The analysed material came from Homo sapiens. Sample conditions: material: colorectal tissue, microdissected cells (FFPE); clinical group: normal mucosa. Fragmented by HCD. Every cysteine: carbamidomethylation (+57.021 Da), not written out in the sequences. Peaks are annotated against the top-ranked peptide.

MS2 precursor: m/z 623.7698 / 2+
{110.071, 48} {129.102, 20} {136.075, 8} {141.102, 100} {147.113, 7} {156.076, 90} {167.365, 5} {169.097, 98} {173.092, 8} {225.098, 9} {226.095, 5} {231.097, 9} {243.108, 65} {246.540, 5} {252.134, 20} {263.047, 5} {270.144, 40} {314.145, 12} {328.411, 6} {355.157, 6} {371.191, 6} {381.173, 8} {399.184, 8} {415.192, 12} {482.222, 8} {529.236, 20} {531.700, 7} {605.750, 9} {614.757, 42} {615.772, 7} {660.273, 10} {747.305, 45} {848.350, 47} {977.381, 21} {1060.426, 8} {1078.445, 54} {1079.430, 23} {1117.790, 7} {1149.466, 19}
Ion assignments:
* 156.08 = y(1) +H
* 243.11 = y(2) +S
* 314.15 = y(3) +A
* 415.19 = y(4) +T
* 529.24 = y(5) +N
* 660.27 = y(6) +M
* 747.31 = y(7) +S
* 848.35 = y(8) +T
* 1078.45 = y(10) +TE
* 1149.47 = y(11) +A
* 169.10 = b(2) +PA
* 270.14 = b(3) +T
* 399.18 = b(4) +E
* 225.10 = y(2)-H2O
* 1060.43 = y(10)-H2O
* 252.13 = b(3)-H2O
* 381.17 = b(4)-H2O
* 482.22 = b(5)-H2O
* 141.10 = a(2)
* 371.19 = a(4)
* 614.76 = precursor-H2O²⁺
* 173.09 = internal-AT
* 231.10 = internal-TE
* 110.07 = immonium H
Match: PATETSMNTASH
Chance of being right: 0.99
Modified residues: none | Chemical formula: C49H79N15O21S | Monoisotopic mass: 1245.5296 Da | Matched intensity: 85% | Source protein: Desmoglein-2 (DSG2, Q14126) | Location: 857-868 | Taxon: Homo sapiens | Order not fixed by the main ion series: none